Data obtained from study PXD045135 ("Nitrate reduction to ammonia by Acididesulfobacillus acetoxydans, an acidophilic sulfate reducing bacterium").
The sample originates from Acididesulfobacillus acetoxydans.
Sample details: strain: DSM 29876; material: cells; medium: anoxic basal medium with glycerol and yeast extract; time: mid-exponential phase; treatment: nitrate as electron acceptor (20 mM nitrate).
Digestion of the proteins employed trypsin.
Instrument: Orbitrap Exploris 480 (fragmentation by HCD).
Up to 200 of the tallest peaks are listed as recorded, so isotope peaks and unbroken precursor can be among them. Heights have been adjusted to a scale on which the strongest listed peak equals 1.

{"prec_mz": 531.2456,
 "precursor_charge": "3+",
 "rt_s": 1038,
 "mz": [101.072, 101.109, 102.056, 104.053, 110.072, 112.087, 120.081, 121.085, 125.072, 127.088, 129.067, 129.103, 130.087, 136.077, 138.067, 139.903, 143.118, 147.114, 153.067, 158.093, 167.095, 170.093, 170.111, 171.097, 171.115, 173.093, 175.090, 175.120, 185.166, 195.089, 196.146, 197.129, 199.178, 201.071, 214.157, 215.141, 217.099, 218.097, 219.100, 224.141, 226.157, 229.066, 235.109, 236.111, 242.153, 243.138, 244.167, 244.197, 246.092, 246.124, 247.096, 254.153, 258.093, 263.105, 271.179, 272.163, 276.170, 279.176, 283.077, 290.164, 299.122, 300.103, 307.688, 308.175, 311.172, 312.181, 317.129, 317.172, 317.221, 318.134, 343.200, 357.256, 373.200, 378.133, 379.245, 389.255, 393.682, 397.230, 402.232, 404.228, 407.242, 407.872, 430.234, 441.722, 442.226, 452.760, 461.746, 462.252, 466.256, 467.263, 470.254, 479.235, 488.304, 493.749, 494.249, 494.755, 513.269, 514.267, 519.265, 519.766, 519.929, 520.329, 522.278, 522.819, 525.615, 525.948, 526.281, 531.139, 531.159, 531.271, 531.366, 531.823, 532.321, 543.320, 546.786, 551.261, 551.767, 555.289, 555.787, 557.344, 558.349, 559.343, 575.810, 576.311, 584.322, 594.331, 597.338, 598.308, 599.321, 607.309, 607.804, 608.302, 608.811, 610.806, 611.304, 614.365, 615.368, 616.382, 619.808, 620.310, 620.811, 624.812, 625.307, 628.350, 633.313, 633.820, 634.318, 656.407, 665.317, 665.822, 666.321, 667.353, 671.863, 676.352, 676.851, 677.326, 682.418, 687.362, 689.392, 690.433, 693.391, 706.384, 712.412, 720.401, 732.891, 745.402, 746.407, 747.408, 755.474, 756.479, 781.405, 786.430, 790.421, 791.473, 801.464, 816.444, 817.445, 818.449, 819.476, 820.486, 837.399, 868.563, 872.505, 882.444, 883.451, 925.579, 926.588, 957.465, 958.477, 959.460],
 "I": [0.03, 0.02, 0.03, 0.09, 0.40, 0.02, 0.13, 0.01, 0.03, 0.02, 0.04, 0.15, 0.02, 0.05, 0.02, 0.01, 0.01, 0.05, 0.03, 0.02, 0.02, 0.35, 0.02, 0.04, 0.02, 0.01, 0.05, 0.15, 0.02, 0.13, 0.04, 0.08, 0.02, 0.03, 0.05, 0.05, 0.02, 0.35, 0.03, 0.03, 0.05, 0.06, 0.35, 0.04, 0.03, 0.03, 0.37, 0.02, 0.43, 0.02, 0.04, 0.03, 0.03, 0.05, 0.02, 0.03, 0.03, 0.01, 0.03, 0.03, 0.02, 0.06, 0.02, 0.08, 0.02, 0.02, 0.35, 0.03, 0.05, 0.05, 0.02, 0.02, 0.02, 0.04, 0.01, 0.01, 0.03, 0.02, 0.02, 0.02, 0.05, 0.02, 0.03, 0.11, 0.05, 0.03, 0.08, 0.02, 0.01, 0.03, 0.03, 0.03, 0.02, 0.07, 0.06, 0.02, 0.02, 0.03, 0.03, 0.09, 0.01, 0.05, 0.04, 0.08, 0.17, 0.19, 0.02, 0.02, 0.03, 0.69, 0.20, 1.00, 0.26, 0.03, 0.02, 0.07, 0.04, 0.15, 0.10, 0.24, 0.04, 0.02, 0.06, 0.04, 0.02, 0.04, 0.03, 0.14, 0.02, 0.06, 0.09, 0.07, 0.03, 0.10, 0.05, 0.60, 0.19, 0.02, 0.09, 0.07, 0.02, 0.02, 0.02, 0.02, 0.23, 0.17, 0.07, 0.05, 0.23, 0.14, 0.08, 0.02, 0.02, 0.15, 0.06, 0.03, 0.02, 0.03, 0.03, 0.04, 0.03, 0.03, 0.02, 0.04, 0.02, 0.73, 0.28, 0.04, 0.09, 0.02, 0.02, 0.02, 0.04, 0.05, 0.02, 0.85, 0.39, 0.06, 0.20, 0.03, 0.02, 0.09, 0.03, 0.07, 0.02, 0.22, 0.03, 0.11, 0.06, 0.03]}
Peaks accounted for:
175.120: y1
312.181: y2
493.749: y7(2+)
551.261: y8(2+)
607.804: y9(2+)
665.317: y10(2+)
263.105: b2
378.133: b3
158.093: y1-NH3
461.746: y7-CH4SO(2+)
519.265: y8-CH4SO(2+)
235.109: a2
102.056: imm E
104.053: imm M
110.072: imm H
112.087: imm R-NH3
120.081: imm F
121.085: imm F M+1
236.111: a2 M+1
462.252: y7-CH4SO(2+) M+1
494.249: y7(2+) M+1
494.755: y7(2+) M+2
551.767: y8(2+) M+1
608.302: y9(2+) M+1
665.822: y10(2+) M+1
666.321: y10(2+) M+2
Leading candidate: DFDLDEREM[Oxidation]LHR
Chance of being right: 0.90
Formula: C66H102N20O24S | Intensity explained: 14% | Bonds covered: 6 of 11
Apparently also in the isolation window: HGIVLLGEPK (2+), giving y1 147.114, b2 195.089, y2 244.167, b3 308.175, b4 407.242, y4 430.234, b5 520.329, y5 543.320, b7 690.433, y7 755.474, b8 819.476, y9 925.579